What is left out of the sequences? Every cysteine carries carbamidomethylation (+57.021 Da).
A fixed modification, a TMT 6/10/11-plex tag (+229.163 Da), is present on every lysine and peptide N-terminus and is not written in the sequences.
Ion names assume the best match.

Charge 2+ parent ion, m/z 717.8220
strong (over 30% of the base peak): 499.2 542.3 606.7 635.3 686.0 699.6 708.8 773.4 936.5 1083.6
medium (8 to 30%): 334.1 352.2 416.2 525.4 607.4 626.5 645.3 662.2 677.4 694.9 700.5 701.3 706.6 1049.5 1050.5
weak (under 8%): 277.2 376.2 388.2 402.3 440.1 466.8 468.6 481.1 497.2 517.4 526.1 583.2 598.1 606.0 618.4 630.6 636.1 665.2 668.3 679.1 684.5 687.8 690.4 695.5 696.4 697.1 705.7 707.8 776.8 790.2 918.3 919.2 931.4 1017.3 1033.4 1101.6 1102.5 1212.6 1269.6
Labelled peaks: y3+ at 352.2, y4+ at 499.2, y5+ at 662.2, y8+ at 1033.4, b2+ at 402.3, b3+ at 517.4, b4+ at 645.3, b5+ at 773.4, b6+ at 936.5, b7+ at 1083.6, b8+ at 1212.6, b9+ at 1269.6, y3-H2O+ at 334.1, y4-H2O+ at 481.1, precursor-H2O++ at 708.8
Assignment: TADQQYM[Oxidation]EGF
Assignment confidence: high
Formula: C59[13C]4H92N13[15N]O22S
Calculated monoisotopic mass: 1433.6336 Da
Precursor mass error: -2.9 ppm
Matched intensity: 38%
Bonds covered: 8 of 9
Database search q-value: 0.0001
Protein match: Hsp90 co-chaperone Cdc37 (Cdc37, Q63692)
Position in protein: 244-253
Protein's organism: Rattus norvegicus
Measured neutral mass: 1433.629 Da
Peptide ends: one end was not made by the enzyme

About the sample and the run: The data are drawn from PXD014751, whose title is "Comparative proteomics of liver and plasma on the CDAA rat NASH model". Derived from Rattus norvegicus. Conditions of this sample: strain: Han Wistar (RjHan:WI); time: 12 weeks on diet; diet: CDAA and CSAA animals mixed in one TMT plex. Digest: trypsin. Peptides were fragmented with CID and the spectra were recorded on Orbitrap Fusion Lumos. Fragments were measured at unit resolution, so match them within 0.5 m/z.